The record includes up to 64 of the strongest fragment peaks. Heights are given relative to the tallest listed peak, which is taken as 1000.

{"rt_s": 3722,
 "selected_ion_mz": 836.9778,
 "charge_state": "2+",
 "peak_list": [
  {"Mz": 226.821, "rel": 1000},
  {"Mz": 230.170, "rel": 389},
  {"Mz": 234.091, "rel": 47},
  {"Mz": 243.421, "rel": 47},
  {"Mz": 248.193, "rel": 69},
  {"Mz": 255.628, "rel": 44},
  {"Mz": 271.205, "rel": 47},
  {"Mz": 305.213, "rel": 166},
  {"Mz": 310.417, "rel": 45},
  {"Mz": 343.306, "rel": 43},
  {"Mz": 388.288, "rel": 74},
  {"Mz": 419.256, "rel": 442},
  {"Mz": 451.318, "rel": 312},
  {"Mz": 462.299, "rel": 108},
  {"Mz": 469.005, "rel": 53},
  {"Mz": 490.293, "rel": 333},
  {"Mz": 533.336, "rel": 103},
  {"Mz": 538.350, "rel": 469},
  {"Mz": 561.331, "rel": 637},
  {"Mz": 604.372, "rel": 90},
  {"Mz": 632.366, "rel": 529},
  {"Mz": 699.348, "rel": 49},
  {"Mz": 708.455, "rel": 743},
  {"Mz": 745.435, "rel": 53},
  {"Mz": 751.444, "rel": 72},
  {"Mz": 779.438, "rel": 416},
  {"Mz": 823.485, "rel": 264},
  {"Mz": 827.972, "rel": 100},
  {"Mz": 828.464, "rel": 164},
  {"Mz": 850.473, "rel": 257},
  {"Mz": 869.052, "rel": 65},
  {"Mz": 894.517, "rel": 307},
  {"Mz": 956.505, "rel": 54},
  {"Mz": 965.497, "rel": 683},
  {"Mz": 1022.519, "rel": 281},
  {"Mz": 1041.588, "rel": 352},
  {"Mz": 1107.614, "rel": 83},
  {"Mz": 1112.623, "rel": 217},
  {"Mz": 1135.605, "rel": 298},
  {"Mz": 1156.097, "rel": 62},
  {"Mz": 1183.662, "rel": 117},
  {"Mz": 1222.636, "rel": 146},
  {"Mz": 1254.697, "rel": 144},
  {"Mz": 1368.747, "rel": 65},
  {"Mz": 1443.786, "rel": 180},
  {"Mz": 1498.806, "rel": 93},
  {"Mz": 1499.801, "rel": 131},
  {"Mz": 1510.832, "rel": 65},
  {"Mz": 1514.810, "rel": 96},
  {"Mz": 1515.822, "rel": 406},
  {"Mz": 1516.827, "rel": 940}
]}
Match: (tmtpro)-NAAAFADGISK(tmtpro) (99%)
PTMs: a TMTpro tag on the N-terminus and a TMTpro tag on K11; Chemical formula: C62[13C]14H123N15[15N]4O22; Share of listed intensity explained: 66%; Bonds covered: 10 of 10; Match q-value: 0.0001; Protein match: VWFA domain-containing protein (Bd2368, Q6MKM0); Protein's organism: Bdellovibrio bacteriovorus; Stretches of unproven order: none
Ion assignments: y1 = 451.32; y2 = 538.35; y4 = 708.46; y5 = 823.49; y6 = 894.52; y7 = 1041.59; y8 = 1112.62; y9 = 1183.66; y10 = 1254.70; b1 = 419.26; b2 = 490.29; b3 = 561.33; b4 = 632.37; b5 = 779.44; b6 = 850.47; b7 = 965.50; b8 = 1022.52; b9 = 1135.61; b10 = 1222.64; a2 = 462.30; a3 = 533.34; a4 = 604.37; a5 = 751.44; a9 = 1107.61; p-H2O++ = 827.97; p-NH3++ = 828.46; cleaved tag = 305.21

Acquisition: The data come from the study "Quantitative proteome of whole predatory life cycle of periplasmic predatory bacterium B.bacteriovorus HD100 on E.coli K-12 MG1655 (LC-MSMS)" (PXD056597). The sample derives from Bdellovibrio bacteriovorus HD100. Sample conditions: strain: HD100 and K-12 MG1655; material: cell pellet; genotype: wild type; medium: Ca/HEPES buffer. Peptides were produced with trypsin as the protease. Acquisition instrument: Orbitrap Fusion Lumos.